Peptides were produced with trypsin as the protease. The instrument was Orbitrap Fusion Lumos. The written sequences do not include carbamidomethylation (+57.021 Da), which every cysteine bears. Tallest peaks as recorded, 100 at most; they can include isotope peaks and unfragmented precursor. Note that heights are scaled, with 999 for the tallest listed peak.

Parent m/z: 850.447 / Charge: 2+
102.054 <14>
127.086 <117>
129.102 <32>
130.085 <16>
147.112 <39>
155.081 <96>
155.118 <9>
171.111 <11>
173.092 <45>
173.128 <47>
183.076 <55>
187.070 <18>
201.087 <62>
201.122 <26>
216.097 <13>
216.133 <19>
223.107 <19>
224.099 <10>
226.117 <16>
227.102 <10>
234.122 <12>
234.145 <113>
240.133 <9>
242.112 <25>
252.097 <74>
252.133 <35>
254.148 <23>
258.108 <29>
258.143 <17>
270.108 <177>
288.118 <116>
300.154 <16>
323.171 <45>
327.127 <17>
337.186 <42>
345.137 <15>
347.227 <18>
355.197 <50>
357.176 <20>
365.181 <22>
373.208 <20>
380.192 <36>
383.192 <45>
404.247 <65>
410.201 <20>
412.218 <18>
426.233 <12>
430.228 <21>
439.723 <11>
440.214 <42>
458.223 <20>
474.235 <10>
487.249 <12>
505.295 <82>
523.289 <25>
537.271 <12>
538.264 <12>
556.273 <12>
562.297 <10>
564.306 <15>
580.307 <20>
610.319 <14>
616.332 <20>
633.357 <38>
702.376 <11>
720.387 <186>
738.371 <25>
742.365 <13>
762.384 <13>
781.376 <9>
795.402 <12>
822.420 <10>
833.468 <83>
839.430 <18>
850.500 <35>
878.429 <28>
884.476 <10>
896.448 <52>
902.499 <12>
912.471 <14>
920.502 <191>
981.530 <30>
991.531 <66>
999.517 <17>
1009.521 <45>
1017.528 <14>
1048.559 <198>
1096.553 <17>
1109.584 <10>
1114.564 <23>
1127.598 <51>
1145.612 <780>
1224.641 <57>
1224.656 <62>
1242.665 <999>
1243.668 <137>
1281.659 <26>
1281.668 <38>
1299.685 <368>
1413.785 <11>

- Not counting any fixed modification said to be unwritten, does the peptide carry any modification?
  Nope.

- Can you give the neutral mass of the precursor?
  Take the m/z, subtract 1.00728, multiply what remains by 2, and you get 1698.879 Da.

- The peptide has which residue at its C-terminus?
  Lysine, K.

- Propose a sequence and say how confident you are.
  {"EASLGPPGASLSQTGLSK": "very strong"}

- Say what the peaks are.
  a1 (102.054), int. GP-CO (127.086), y1-H2O (129.102), y1-NH3 (130.085), y1 (147.112), int. GP (155.081), int. LG (171.111), a2 (173.092), int. SL-CO (173.128), b2-H2O (183.076), b2 (201.087), int. SL (201.122), int. SQ (216.097), y2-H2O (216.133), int. PGA (226.117), y2 (234.145), int. SLG-H2O (240.133), int. GPP (252.133), int. SLG (258.143), b3-H2O (270.108), b3 (288.118), int. PPGA (323.171), y3 (347.227), int. SLGP (355.197), b4-H2O (383.192), y4 (404.247), int. PPGAS (410.201), int. PGASL (426.233), a5 (430.228), b5-H2O (440.214), b5 (458.223), y5 (505.295), int. PPGASL (523.289), y12-H2O 2+ (564.306), y6-NH3 (616.332), y6 (633.357), y7-H2O (702.376), y7 (720.387), y8 (833.468), y9-H2O (902.499), y9 (920.502), y10 (991.531), y11 (1048.559), y12-H2O (1127.598), y12 (1145.612), y13-H2O (1224.656), y13 (1242.665), y13 M+1 (1243.668), y14-H2O (1281.668), y14 (1299.685)

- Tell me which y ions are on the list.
  y1, y2, y3, y4, y5, y6, y7, y8, y9, y10, y11, y12, y13 and y14.

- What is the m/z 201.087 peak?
  The peak at m/z 201.087 is b2: the first 2 residues (EA), charge 1+.